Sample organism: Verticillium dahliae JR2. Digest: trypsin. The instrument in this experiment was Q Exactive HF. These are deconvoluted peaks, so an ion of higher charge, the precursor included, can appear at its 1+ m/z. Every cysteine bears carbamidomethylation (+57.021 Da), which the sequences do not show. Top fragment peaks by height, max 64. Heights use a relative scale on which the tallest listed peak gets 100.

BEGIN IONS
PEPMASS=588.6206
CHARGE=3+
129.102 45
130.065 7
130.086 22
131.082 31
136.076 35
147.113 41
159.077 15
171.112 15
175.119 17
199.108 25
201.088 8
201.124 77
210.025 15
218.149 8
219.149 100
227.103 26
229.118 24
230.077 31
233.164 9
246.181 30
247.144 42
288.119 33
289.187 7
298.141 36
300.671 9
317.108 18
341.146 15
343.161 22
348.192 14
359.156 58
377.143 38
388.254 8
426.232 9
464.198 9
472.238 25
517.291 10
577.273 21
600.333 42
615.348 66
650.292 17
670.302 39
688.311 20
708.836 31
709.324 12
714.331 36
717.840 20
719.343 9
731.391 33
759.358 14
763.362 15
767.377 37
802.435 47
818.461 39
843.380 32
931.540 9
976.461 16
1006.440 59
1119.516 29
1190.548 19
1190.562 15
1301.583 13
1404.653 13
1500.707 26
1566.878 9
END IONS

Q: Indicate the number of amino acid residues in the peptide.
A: 14 amino acid residues.

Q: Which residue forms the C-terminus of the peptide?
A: Arginine, written R.

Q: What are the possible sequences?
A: FVTPEALYEHLCER
ID confidence: 0.99
Lower-ranked matches: none close

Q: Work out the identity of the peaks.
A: {"imm. Y": 136.076, "y1": 175.119, "a2": 219.149, "b2": 247.144, "internal PEA": 298.141, "b3": 348.192, "y3": 464.198, "y4": 577.273, "y11(2+)": 708.836, "y5": 714.331, "y12(2+)": 759.358, "y6": 843.380, "y7": 1006.440, "y8": 1119.516, "y9": 1190.562, "y10-H2O": 1301.583}

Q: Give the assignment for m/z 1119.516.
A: m/z 1119.516 is y8: the last 8 residues (LYEHLCER), charge 1+.

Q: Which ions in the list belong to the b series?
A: b2 and b3.

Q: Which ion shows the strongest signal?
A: The signal at m/z 219.149 corresponds to a2, namely the first 2 residues (FV), charge 1+, minus CO.

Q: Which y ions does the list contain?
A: y1, y3, y4, y5, y6, y7, y8, y9, y11 and y12.